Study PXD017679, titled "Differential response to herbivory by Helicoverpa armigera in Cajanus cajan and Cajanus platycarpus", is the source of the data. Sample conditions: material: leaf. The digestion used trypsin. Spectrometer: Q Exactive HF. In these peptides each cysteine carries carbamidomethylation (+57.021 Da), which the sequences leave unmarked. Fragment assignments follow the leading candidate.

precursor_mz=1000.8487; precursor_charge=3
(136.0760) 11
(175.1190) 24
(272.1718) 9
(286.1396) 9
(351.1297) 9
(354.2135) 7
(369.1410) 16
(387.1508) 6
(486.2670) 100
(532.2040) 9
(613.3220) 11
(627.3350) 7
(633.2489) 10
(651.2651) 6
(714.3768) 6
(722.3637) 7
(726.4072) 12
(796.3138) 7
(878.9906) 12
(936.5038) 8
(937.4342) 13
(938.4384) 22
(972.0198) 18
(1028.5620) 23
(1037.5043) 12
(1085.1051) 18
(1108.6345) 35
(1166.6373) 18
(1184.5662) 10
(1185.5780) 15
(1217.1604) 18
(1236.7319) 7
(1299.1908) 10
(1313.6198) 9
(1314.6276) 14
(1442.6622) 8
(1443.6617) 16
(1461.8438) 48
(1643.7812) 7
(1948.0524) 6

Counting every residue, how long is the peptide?
Number of residues: 27.

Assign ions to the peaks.
175.1190 is y_1 +R; 486.2670 is y_4 +PVD; 714.3768 is y_6 +ID; 1108.6345 is y_10; 1236.7319 is y_11 +K; 1461.8438 is y_13 +PQ; 878.9906 is y_16++ +ASH; 936.5038 is y_17++ +D; 972.0198 is y_18++ +A; 1028.5620 is y_19++ +L; 1085.1051 is y_20++ +L; 1166.6373 is y_21++ +Y; 1217.1604 is y_22++ +T; 387.1508 is b_4-H2O; 651.2651 is b_6-H2O; 938.4384 is b_17-NH3++; 354.2135 is internal PQK; 136.0760 is imm Y

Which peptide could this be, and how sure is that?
{"ESSTYTYLLADASHPQKPALLIDPVDR": "very high"}

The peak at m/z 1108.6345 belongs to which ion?
m/z 1108.6345 is assigned as y_10, that is, the last 10 residues (PALLIDPVDR), charge 1+.

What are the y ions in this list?
y1, y4, y6, y10, y11, y13, y16, y17, y18, y19, y20, y21 and y22.

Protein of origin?
persulfide dioxygenase (KK1_029395, A0A151S287), residues 19 to 45.